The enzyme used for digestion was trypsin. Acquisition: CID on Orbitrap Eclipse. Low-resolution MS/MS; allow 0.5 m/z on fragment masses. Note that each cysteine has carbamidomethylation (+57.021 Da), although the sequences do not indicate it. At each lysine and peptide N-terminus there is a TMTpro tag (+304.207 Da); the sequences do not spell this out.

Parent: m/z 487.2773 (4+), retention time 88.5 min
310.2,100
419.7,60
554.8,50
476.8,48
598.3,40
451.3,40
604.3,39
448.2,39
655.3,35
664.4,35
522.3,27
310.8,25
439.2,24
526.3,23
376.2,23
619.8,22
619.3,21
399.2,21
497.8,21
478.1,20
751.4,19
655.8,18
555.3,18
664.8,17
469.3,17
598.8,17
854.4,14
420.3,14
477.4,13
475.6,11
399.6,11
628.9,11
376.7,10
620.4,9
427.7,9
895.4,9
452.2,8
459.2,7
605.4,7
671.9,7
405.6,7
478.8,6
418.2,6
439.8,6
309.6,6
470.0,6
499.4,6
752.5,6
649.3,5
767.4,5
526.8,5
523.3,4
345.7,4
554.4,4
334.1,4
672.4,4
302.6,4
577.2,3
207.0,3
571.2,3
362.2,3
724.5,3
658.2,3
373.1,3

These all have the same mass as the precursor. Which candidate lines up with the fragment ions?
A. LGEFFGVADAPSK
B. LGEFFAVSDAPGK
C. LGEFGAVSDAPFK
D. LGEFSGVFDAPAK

D; LGEFSGVFDAPAK. How many b and y ions does each candidate match? 7 for A, 9 for B, 7 for C and 15 for D.

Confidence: 99%
Peak labels: y(3)++ 310.2 | y(4)++ 345.7 | b(1) 418.2 | b(6)-H2O++ 439.2 | b(6)++ 448.2 | y(1) 451.3 | y(1) 13C 452.2 | y(6)++ 476.8 | b(7)++ 497.8 | y(2) 522.3 | y(2) 13C 523.3 | y(7)++ 526.3 | y(8)++ 554.8 | b(8)++ 571.2 | y(9)++ 598.3 | b(3) 604.3 | b(3) 13C 605.4 | y(3) 619.3 | b(9)-H2O++ 619.8 | b(9)++ 628.9 | b(10)-H2O++ 655.3 | b(10)++ 664.4 | y(10)++ 671.9 | b(4) 751.4 | b(4) 13C 752.5 | b(6) 895.4